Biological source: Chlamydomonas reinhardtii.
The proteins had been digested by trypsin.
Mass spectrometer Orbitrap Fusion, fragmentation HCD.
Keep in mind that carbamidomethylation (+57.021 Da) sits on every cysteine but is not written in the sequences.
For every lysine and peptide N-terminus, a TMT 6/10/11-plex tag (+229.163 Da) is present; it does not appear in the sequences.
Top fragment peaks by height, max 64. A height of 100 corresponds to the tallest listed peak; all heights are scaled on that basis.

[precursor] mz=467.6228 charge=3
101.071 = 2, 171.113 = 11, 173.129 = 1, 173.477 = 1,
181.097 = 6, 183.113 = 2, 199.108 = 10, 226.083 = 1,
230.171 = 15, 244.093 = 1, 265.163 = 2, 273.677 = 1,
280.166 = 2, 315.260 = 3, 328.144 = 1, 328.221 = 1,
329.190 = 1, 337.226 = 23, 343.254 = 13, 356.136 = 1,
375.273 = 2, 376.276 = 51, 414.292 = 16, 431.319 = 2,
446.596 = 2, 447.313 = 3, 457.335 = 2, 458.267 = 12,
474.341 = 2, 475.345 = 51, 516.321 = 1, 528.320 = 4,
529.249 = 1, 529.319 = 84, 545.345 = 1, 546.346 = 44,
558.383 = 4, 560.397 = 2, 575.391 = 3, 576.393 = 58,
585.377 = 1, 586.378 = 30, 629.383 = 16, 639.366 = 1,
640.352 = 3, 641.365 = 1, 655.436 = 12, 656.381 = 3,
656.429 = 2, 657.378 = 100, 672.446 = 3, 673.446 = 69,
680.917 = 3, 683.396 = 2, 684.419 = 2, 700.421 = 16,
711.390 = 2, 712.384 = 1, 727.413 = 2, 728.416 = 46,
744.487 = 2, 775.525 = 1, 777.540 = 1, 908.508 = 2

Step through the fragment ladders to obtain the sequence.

The precursor ion (m/z 467.6228, charge 3+) has a neutral mass of 1399.847 Da.

y ladder (C-terminus first), start = water + proton (19.018):
y1 376.276: +357.258 = K(+229.16)
y2 475.345: +99.069 = V
y3 576.393: +101.048 = T
y4 673.446: +97.053 = P
y5 744.487: +71.041 = A
MH+ minus the last y ion: 656.37 = residues left unassigned

From the N-terminus, the b series, with one proton (1.007) as its origin:
b1 343.254: +342.247 = L/I with the terminal +229.16
b2 414.292: +71.038 = A
b3 529.319: +115.027 = D
b4 657.378: +128.059 = Q
b5 728.416: +71.038 = A

LADQAPTVK is the matched peptide, and its calculated mass is 1399.844 Da. Telling L from I takes more than these masses.

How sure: near certain
Identified fragments:
Imm-Q 101.071
PT-CO internal 171.113
PT-H2O internal 181.097
PT internal 199.108
tag ion 230.171
DQ internal 244.093
a1+ 315.260
y4-H2O++ 328.221
y4++ 337.226
b1+ 343.254
y1+ 376.276
b2+ 414.292
y2-H2O+ 457.335
y2+ 475.345
b3+ 529.319
y3-H2O+ 558.383
y3+ 576.393
a4+ 629.383
b4-H2O+ 639.366
b4-NH3+ 640.352
y4-H2O+ 655.436
b4+ 657.378
y4+ 673.446
a5+ 700.421
b5-NH3+ 711.390
b5+ 728.416
y5+ 744.487
b7-H2O+ 908.508